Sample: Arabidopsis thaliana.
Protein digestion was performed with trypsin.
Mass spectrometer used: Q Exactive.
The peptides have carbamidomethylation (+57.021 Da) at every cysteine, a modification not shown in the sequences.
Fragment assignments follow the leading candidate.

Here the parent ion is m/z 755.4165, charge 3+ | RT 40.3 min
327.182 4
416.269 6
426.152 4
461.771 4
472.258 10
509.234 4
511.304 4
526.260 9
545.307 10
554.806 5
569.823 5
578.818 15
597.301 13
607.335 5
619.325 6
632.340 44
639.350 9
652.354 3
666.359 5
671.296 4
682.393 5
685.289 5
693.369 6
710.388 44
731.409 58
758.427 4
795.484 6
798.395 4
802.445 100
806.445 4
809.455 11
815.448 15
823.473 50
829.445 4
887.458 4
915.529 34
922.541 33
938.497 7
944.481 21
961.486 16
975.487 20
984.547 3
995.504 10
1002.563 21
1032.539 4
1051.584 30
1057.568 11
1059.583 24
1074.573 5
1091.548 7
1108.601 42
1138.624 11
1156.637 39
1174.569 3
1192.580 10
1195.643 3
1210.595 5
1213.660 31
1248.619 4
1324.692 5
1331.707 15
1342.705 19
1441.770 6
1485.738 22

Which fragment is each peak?
y4 at 545.307 | y11-H2O(2+) at 569.823 | y11(2+) at 578.818 | internal PTQAQA at 597.301 | y12(2+) at 607.335 | y5 at 632.340 | b6 at 639.350 | a7 at 682.393 | b7 at 710.388 | y6 at 731.409 | y7 at 802.445 | b8-NH3 at 806.445 | b8 at 823.473 | y8 at 915.529 | b9 at 922.541 | y9-H2O at 984.547 | y9 at 1002.563 | b10 at 1051.584 | y10 at 1059.583 | b11 at 1108.601 | y11-H2O at 1138.624 | y11 at 1156.637 | y12-H2O at 1195.643 | y12 at 1213.660 | y13-H2O at 1324.692 | b14-H2O at 1331.707 | y13 at 1342.705 | y14 at 1441.770

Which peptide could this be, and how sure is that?
IPTQAQAIVEGPGSLAVSELQR (prob. 99%)